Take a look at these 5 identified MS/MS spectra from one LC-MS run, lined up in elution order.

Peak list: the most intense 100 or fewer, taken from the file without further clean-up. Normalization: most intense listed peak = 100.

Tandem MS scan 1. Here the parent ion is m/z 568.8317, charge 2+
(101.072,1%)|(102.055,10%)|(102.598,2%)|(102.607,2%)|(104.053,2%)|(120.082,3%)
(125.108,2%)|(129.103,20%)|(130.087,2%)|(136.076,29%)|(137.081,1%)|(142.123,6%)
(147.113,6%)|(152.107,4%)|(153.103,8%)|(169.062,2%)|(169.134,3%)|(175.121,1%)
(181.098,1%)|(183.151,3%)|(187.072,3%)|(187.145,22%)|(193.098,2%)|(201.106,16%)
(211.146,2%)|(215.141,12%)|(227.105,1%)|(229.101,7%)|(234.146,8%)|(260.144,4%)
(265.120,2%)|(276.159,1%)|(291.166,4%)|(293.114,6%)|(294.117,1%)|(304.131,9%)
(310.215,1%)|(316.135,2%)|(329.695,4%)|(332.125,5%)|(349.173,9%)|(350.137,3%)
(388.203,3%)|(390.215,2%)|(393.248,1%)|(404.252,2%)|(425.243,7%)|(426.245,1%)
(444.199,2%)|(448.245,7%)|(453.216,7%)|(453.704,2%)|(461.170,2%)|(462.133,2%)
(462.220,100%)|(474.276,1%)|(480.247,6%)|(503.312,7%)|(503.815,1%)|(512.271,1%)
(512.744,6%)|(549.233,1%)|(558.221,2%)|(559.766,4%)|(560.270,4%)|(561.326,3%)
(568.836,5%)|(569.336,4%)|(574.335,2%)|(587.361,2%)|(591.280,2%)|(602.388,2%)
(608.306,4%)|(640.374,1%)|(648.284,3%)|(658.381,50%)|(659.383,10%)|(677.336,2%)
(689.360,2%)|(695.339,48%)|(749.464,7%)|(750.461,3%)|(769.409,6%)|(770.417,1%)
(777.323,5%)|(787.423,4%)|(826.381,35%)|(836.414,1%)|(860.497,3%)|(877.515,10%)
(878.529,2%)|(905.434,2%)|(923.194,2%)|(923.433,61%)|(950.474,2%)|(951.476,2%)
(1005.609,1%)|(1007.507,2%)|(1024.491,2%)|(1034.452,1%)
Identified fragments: y1-18 129.10 | y8 877.52 | y5 503.31 | y7 749.46 | y1 147.11 | y3 291.17 | b2 260.14 | Imm-F 120.08 | b3 388.20 | y8-17 860.50 | Imm-M 104.05 | y4 404.25 | y6 602.39 | y1-17 130.09 | y9 1005.61 | Imm-Q 101.07
Rank 1: MKQFVVISGK 0.90
Further peaks fit a co-eluting peptide: LTPMSQGFEK [z=2] - b2 215.14 | y2 276.16 | y4 480.25 | y5 608.31 | y6 695.34 | y7 826.38 | y8 923.43

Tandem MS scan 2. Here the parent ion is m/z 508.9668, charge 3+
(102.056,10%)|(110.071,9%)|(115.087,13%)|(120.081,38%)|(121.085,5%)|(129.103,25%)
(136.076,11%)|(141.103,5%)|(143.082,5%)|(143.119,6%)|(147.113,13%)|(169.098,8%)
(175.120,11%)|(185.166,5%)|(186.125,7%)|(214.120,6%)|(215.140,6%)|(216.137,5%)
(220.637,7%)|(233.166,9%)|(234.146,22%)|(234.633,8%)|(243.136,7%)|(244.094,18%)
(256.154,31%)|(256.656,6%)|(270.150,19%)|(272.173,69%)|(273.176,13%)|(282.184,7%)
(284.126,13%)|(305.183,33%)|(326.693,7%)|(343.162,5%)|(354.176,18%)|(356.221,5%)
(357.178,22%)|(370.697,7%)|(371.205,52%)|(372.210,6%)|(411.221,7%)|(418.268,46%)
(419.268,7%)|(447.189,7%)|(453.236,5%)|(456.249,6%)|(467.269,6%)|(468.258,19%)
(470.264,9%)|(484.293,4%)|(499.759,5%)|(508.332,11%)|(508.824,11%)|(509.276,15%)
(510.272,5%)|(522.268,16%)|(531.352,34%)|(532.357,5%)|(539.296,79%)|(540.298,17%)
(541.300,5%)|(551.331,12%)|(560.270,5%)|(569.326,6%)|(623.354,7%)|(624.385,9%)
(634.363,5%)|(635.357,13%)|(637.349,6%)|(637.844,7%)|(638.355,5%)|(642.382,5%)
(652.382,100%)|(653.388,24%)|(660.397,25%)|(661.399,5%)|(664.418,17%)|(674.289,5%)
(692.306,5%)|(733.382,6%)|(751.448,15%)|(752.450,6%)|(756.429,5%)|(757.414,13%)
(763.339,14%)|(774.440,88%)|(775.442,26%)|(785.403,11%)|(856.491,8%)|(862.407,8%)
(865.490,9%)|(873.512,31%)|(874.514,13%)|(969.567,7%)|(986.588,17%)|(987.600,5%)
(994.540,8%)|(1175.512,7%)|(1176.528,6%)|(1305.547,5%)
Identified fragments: b7 652.38 | y7 774.44 | b6 539.30 | b4 371.21 | y4 418.27 | b3-18(2+) 120.08 | y5 531.35 | y3 305.18 | y8 873.51 | y7 13C 775.44 | y6 660.40 | y1-18 129.10 | b7 13C 653.39 | y2 234.15 | int(NEL) 357.18 | b5 468.26 | b6(2+) 270.15 | b4-17 354.18 | int(NE) 244.09 | b6 13C 540.30 | y9 986.59 | b6-17 522.27 | b8 751.45 | y1 147.11 | y7-17 757.41 | b7-17 635.36 | y8 13C 874.51 | Imm-E 102.06 | a7 624.39 | int(NELL) 470.26 | b9 865.49 | y8-17 856.49 | b10 994.54 | b5(2+) 234.63 | b2-17 169.10 | int(EL) 243.14 | y4 13C 419.27 | int(PAL) 282.18 | b2 186.13 | y9-17 969.57 | b7(2+) 326.69 | int(VN) 214.12 | y11-17(2+) 569.33 | int(EL-28) 215.14 | b8 13C 752.45 | int(LVNE) 456.25 | b4 13C 372.21 | y6 13C 661.40 | y6-18 642.38 | b6 13C2 541.30 | y9 13C 987.60 | int(VNE) 343.16 | int(ELL) 356.22 | y5 13C 532.36 | b7-18 634.36 | y2-18 216.14 | y7-18 756.43
Rank 1: GKANPALVNELLASK 0.99
Further peaks fit a co-eluting peptide: RDDFASAVLTFKR [z=3] - y1 175.12 | y4 551.33 | y5 664.42 | b6 692.31 | b7 763.34 | b8 862.41

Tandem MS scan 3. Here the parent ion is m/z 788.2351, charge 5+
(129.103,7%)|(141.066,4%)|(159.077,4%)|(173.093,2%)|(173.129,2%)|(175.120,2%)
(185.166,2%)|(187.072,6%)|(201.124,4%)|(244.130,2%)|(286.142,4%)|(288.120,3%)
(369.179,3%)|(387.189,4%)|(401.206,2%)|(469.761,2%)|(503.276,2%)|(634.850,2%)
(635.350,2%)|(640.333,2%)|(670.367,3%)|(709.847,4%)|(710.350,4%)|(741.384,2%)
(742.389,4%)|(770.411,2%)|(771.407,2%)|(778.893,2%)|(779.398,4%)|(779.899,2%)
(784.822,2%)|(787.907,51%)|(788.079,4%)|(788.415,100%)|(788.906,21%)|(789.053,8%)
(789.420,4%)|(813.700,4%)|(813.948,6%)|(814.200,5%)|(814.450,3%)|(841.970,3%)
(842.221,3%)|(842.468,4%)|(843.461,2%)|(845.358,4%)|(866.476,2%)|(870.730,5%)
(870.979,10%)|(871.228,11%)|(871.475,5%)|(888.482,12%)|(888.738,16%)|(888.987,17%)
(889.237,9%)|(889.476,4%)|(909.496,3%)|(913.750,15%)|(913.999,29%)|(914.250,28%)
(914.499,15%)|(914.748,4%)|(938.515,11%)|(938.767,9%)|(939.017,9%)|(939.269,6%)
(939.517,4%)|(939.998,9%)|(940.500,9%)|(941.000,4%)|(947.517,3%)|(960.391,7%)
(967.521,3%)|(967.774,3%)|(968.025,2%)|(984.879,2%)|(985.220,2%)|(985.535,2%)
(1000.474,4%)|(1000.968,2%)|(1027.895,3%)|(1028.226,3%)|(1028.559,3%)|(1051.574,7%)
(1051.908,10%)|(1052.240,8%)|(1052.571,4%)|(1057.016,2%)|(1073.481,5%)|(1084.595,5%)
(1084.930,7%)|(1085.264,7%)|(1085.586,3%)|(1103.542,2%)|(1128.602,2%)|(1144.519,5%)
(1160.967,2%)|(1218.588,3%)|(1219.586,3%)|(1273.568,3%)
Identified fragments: y29(3+) 13C 1051.91 | y18(2+) 13C 940.50 | y18(2+) 940.00 | y29(3+) 13C2 1052.24 | y1-18 129.10 | y30(3+) 13C2 1085.26 | y30(3+) 13C 1084.93 | y29(3+) 1051.57 | b2 187.07 | y30(3+) 1084.60 | y29(3+) 13C3 1052.57 | b4 387.19 | y2-17 201.12 | a2 159.08 | b3 286.14 | y18(2+) 13C2 941.00 | y28(3+) 13C2 1028.56 | y28(3+) 13C 1028.23 | b4-18 369.18 | y13(2+) 670.37 | y28(3+) 1027.90 | y8 843.46 | y12(2+) 634.85 | precursor-17(5+) 784.82 | y15(2+) 770.41 | y27(3+) 13C 985.22 | y4-17 401.21 | y27(3+) 984.88 | y12(2+) 13C 635.35 | y24(3+) 866.48
Rank 1: ADVTADIVAELNKTQITFKPIEAEAPKAEPAKEEAAK 0.90

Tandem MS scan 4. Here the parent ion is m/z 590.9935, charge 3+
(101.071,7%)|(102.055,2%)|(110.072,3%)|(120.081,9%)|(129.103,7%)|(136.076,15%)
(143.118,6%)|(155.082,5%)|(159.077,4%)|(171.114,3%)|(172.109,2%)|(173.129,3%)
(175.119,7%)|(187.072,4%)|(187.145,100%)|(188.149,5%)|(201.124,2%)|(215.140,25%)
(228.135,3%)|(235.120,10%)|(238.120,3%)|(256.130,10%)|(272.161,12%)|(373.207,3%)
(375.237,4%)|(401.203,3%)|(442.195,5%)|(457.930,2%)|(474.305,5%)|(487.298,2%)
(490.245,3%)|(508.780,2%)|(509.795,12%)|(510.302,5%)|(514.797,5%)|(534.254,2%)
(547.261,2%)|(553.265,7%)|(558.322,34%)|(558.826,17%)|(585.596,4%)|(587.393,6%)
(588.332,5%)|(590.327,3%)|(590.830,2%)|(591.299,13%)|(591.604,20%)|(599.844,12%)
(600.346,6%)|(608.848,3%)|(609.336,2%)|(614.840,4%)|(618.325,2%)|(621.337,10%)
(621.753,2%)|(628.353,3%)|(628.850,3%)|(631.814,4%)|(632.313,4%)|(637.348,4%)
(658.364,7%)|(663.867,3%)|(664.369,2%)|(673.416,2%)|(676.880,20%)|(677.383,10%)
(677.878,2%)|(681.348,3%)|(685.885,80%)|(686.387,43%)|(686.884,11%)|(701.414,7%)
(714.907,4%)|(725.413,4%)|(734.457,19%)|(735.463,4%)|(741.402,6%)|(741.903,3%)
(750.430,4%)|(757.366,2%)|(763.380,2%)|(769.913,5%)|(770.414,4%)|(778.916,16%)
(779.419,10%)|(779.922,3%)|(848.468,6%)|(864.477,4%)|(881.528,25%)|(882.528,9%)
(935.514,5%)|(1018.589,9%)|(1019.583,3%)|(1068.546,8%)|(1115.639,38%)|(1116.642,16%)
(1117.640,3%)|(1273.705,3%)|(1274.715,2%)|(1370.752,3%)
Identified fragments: a2 187.15 | y12(2+) 685.89 | y12(2+) 13C 686.39 | y9 1115.64 | y9(2+) 558.32 | b2 215.14 | y7 881.53 | y12-18(2+) 676.88 | y6 734.46 | y9(2+) 13C 558.83 | y9 13C 1116.64 | y14(2+) 778.92 | y8(2+) 509.80 | b3 272.16 | y10-18(2+) 599.84 | y12(2+) 13C2 686.88 | y12-18(2+) 13C 677.38 | y14(2+) 13C 779.42 | int(PGT) 256.13 | int(PH) 235.12 | y8 1018.59 | y7 13C 882.53 | Imm-F 120.08 | y1 175.12 | y5 587.39 | y10-18(2+) 13C 600.35 | y13-18(2+) 741.40 | int(LG-28) 143.12 | int(PG) 155.08 | y8(2+) 13C 510.30 | a2 13C 188.15 | y14-18(2+) 769.91 | y4 474.31 | y6 13C 735.46 | int(GT) 159.08 | y3 375.24 | int(GE) 187.07 | y14-18(2+) 13C 770.41 | int(LG) 171.11 | b4 401.20 | a4 373.21 | y11-18(2+) 628.35 | y13-18(2+) 13C 741.90 | y10(2+) 608.85 | y9 13C2 1117.64 | Imm-H 110.07 | int(SL-28) 173.13 | y12 1370.75 | int(PGT-18) 238.12 | y11-18(2+) 13C 628.85 | y11 1273.71 | int(PGTPH) 490.25 | y14(2+) 13C2 779.92 | int(SL) 201.12 | Imm-E 102.06 | y12-18(2+) 13C2 677.88 | y11 13C 1274.72
Rank 1: TLGEPGTPHFFLVSLR 0.99

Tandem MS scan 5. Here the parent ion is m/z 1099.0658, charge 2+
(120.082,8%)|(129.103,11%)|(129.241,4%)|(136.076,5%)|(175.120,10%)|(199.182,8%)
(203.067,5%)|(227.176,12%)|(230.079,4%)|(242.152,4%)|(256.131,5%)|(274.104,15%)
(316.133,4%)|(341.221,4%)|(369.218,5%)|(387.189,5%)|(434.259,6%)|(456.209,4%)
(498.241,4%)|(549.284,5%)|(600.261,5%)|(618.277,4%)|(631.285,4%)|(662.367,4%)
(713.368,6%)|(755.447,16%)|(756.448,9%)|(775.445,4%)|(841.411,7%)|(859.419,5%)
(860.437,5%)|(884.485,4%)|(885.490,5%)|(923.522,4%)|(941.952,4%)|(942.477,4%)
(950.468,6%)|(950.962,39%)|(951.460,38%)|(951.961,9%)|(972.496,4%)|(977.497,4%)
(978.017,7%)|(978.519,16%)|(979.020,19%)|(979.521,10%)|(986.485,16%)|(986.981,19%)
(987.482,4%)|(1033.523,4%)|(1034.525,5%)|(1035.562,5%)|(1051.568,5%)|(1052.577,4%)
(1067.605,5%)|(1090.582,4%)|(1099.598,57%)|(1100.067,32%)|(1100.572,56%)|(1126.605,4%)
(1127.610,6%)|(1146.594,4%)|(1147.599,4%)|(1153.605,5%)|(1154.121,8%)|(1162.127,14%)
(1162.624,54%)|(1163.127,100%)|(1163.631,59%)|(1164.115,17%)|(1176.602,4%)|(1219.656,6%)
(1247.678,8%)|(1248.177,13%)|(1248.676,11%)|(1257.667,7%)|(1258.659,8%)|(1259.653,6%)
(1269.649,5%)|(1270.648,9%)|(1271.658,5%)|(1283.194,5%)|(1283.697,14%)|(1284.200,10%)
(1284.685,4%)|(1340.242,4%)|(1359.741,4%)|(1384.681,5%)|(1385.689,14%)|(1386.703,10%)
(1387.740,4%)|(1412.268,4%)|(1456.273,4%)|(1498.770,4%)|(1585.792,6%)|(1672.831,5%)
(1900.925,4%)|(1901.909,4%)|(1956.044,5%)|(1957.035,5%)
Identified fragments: b2 227.18 | y1 175.12 | a2 199.18 | Imm-F 120.08 | y16(2+) 950.47 | y3 434.26 | y11 1384.68 | y4 549.28 | y8-17 1034.53 | y8 1051.57 | y10 1269.65 | y8 13C 1052.58 | y5 662.37 | y18-18(2+) 1033.52 | y16-17(2+) 941.95 | y6 775.45
Rank 1: ILAPMSSIDSMEFLLDKMR 0.90
Further peaks fit a co-eluting peptide: SDALSGSLAGIPGTLPETLEKMEIEPQLLER [z=3] - b2 203.07 | b3 274.10 | b4 387.19 | b7 618.28 | y6 755.45 | b10 859.42 | y7 884.49 | y10 1257.67

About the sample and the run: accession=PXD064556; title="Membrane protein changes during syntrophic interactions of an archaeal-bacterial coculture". The study covers Nitratidesulfovibrio vulgaris str. Hildenborough and Methanococcus maripaludis S2. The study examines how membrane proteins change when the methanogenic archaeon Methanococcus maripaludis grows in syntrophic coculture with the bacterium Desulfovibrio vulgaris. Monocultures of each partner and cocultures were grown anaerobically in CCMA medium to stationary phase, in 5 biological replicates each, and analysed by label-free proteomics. Sample conditions: material: whole cells; medium: CCMA medium, anaerobic, 37 °C; time: stationary phase. The digesting enzyme was trypsin. The peptide ions were fragmented by HCD; the mass spectrometer was Orbitrap Exploris 480.